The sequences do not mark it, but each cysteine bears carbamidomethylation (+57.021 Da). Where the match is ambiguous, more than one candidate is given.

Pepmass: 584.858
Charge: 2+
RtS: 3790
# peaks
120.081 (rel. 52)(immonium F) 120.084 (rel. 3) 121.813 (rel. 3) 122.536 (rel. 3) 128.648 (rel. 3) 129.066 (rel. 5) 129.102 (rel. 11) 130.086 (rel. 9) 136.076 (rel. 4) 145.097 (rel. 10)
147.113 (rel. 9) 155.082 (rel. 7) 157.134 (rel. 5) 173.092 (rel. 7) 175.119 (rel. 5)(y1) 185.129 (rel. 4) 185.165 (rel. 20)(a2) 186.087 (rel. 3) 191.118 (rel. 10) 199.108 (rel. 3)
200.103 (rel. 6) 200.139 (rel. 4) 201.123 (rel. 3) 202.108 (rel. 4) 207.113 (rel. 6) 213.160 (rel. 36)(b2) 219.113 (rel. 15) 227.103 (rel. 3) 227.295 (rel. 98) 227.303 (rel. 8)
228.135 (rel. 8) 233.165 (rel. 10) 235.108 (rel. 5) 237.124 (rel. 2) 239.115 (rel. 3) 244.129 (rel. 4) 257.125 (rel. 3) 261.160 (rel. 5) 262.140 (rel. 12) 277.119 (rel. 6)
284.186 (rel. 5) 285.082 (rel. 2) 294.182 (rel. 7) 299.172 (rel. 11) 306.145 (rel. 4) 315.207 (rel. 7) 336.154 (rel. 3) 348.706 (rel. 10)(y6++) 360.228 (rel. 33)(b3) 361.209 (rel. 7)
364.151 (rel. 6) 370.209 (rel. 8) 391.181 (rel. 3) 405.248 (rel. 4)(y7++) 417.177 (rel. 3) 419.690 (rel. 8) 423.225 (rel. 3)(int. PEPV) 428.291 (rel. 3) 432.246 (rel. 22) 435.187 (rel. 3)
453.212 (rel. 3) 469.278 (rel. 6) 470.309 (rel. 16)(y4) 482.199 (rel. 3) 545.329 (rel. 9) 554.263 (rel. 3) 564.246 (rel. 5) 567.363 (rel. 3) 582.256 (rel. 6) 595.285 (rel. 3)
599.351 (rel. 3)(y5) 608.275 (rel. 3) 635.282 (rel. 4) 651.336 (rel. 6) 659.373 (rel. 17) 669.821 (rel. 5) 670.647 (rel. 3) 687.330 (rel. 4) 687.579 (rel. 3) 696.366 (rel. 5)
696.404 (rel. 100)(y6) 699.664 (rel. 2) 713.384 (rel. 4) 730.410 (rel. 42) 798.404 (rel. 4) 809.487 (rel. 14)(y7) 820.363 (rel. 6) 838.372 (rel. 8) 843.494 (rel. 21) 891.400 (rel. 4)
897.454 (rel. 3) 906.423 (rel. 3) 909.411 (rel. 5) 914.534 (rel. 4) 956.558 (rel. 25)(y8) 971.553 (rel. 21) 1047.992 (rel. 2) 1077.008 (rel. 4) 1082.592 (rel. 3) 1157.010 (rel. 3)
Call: VLFLPEPVVR (very strong)
Modifications: none; Calculated mass: 1167.7016 Da; Cleavages seen: 6 of 9; Protein: Protein sidekick-1 (SDK1, Q7Z5N4); Taxon: Homo sapiens; Neutral mass: 1167.701 Da; Stretches of unproven order: V1-L2, P7-V9
Further peaks fit a co-eluting peptide: FASFEAQGALANIAVDK, charge 3, m/z 584.64; its peaks: y1 147.113, b2 219.113, y2 262.140, b3 306.145, y3 361.209, y4 432.246, b4 453.212, y5 545.329, b5 582.256, y6 659.373, y7 730.410, b8 838.372, y8 843.494, b9 909.411, y9 914.534, y10 971.553

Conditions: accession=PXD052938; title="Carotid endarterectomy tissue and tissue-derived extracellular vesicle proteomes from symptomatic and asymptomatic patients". The origin of the sample is Homo sapiens. The peptides result from digestion with trypsin. Data were collected with HCD fragmentation on Orbitrap Exploris 480.